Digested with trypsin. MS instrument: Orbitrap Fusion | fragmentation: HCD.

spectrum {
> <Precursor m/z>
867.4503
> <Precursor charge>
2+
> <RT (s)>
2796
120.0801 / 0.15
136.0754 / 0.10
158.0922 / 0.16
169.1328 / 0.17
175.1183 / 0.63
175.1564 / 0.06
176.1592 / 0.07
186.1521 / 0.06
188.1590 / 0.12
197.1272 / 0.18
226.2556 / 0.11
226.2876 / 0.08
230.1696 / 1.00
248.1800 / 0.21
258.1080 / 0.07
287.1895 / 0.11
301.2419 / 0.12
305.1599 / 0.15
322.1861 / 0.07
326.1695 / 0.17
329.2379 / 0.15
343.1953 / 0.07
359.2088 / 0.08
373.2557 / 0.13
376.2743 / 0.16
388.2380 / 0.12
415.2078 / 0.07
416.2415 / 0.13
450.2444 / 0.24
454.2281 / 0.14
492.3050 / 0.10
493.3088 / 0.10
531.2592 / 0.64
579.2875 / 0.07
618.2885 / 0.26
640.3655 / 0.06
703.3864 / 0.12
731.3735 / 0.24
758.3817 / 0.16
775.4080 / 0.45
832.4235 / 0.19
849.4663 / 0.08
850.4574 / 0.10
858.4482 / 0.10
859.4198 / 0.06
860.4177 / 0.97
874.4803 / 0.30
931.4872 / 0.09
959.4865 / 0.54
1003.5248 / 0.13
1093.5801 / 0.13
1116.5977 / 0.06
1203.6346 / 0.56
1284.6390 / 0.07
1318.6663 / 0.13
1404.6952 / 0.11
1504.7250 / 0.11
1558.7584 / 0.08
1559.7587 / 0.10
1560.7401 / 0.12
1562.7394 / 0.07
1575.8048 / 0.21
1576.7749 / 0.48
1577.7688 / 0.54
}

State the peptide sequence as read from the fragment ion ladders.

The precursor's neutral mass is 1732.886 Da, given m/z 867.4503 and charge 2+.

y ions: C-terminus first, starting mass water plus a proton (19.018):
y1 175.1183: +156.1005 = R
y2 322.1861: +147.0678 = F
y3 450.2444: +128.0583 = Q
y4 579.2875: +129.0431 = E
y6 775.4080: +196.1205 = a gap that may be P + V (this step gives no order)
y7 874.4803: +99.0723 = V
y8 1003.5248: +129.0445 = E
y9 1116.5977: +113.0729 = L/I
y10 1203.6346: +87.0369 = S
y11 1318.6663: +115.0317 = D
Interval from the last y ion to the full peptide (MH+): 415.23 = a gap that may be W, or A + D, or E + G, after taking off the terminal +229.16 (this step gives no order)

b series read N-terminus first; origin at a proton (1.007):
b1 287.1895: +286.1822 = G with the terminal +229.16
b3 531.2592: +244.0697 = a gap that may be D + E, or M(+15.99) + P (this step gives no order)
b4 618.2885: +87.0293 = S
b5 731.3735: +113.0850 = L/I
b6 860.4177: +129.0442 = E
b7 959.4865: +99.0688 = V
b? 1284.6390: +325.1525 = a gap, left open
b? 1559.7587: +275.1197 = a gap that may be F + Q (this step gives no order)
From the end of the b ladder to the whole peptide (MH+, less water): 156.12 = R

Across the two ladders, b 287.1895 to the complement of y 1318.6663: 129.04 = E

These singly charged ions give only part of the sequence: [+229.1629]-GEDSLEV(196.1205 Da)EQFR. Mass does not tell L from I, so L stands for either.

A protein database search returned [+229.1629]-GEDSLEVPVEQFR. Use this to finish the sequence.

PV accounts for the 196.1205 gap (calc. 196.121).
Whole peptide: calculated 1732.883 Da, measured 1732.886.

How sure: 99%
Annotated peaks: 230.1696 -> intact tag; 860.4177 -> b6; 531.2592 -> b3; 175.1183 -> y1; 1203.6346 -> y10; 959.4865 -> b7; 775.4080 -> y6; 874.4803 -> y7; 618.2885 -> b4; 731.3735 -> b5; 450.2444 -> y3; 832.4235 -> a6; 197.1272 -> internal VP; 326.1695 -> internal EVP; 169.1328 -> internal VP-CO; 158.0922 -> y1-NH3; 758.3817 -> y6-NH3; 305.1599 -> y2-NH3; 120.0801 -> imm. F; 454.2281 -> internal PVEQ; 1003.5248 -> y8; 1318.6663 -> y11; 388.2380 -> a2; 287.1895 -> b1; 858.4482 -> precursor-H2O(2+); 1559.7587 -> b12; 931.4872 -> a7; 1284.6390 -> b10; 579.2875 -> y4; 322.1861 -> y2; 258.1080 -> internal EQ; 1116.5977 -> y9